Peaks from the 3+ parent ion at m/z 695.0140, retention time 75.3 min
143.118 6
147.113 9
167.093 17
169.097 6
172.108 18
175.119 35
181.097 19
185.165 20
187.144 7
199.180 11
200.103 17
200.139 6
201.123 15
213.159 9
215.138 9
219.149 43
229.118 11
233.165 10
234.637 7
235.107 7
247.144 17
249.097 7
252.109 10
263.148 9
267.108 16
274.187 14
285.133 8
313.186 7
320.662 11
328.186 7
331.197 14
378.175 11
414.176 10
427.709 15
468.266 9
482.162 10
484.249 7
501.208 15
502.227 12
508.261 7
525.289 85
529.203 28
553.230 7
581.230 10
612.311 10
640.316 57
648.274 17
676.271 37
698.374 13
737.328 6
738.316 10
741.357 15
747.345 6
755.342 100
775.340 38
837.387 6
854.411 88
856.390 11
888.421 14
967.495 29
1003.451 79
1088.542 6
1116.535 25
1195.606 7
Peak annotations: y1 = 175.119; y2 = 274.187; y3 = 468.266; y3^2+ = 234.637; y4 = 525.289; y4^2+ = 263.148; y5 = 640.316; y5^2+ = 320.662; y6 = 755.342; y6^2+ = 378.175; y7 = 854.411; y7^2+ = 427.709; y8 = 967.495; y8^2+ = 484.249; y10 = 1195.606; b4 = 529.203; b5 = 676.271; b6 = 775.340; b7 = 888.421; b8 = 1003.451; b8^2+ = 502.227; b9 = 1116.535; y4-NH3 = 508.261; y6-H2O = 737.328; y6-NH3 = 738.316; y7-NH3 = 837.387; a2 = 235.107; a4 = 501.208; a5 = 648.274; a6 = 747.345; a9 = 1088.542; int(VL-CO) = 185.165; int(LD-CO) = 201.123; int(VL) = 213.159; int(FV-CO) = 219.149; int(LD) = 229.118; int(FV) = 247.144; int(EH-H2O) = 249.097; int(GH(+57.02)) = 252.109; int(EH) = 267.108; int(HF) = 285.133; int(VLD) = 328.186; int(EHF) = 414.176; int(DDGH(+57.02)) = 482.162
Top hit: FDEHFVLDILVDDGH(+57.02)VR, high, 90%
Modified residues: carbamidomethylation on H15; Molecular formula: C94H139N25O29; Monoisotopic mass: 2082.0171 Da; Bonds covered: 13 of 16; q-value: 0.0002; Precursor neutral mass: 2082.020 Da

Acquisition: The sample material stems from Escherichia coli. The digestion used trypsin. The mass spectrometer used was Q Exactive, with HCD as the fragmentation method.